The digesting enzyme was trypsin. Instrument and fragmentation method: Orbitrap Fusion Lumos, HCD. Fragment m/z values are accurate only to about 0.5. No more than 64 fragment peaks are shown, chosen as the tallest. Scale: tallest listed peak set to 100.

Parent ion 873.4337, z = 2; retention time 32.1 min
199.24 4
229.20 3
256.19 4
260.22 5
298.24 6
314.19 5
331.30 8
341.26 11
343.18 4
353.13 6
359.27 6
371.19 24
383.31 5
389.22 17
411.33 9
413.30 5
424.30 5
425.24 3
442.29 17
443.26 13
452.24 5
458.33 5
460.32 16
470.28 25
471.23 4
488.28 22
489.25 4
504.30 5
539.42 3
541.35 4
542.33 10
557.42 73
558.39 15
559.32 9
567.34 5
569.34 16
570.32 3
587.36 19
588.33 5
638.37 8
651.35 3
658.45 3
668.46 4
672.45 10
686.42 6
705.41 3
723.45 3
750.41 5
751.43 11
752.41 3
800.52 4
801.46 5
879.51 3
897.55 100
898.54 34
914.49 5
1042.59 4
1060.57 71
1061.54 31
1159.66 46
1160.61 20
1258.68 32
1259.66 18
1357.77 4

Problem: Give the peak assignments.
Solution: 256.19 b3-H2O, 260.22 y2, 314.19 y3-NH3, 331.30 y3, 371.19 b4-H2O, 389.22 b4, 442.29 y4-H2O, 460.32 y4, 470.28 b5-H2O, 488.28 b5, 489.25 b5+i, 539.42 y5-H2O, 557.42 y5, 558.39 y5+i, 569.34 b6-H2O, 587.36 b6, 588.33 b6+i, 658.45 a7, 668.46 b7-H2O, 672.45 y6, 686.42 b7, 800.52 y7, 879.51 y8-H2O, 897.55 y8, 898.54 y8+i, 1042.59 y9-H2O, 1060.57 y9, 1061.54 y9+i, 1159.66 y10, 1160.61 y10+i, 1258.68 y11, 1259.66 y11+i, 1357.77 y12

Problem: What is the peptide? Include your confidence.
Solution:
1. EGSDVVVYPQDPEALK (prob. 99%)

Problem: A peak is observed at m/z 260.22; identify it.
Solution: m/z 260.22 = y2; the last 2 residues (LK), charge 1+.

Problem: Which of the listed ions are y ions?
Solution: y2, y3, y4, y5, y6, y7, y8, y9, y10, y11 and y12.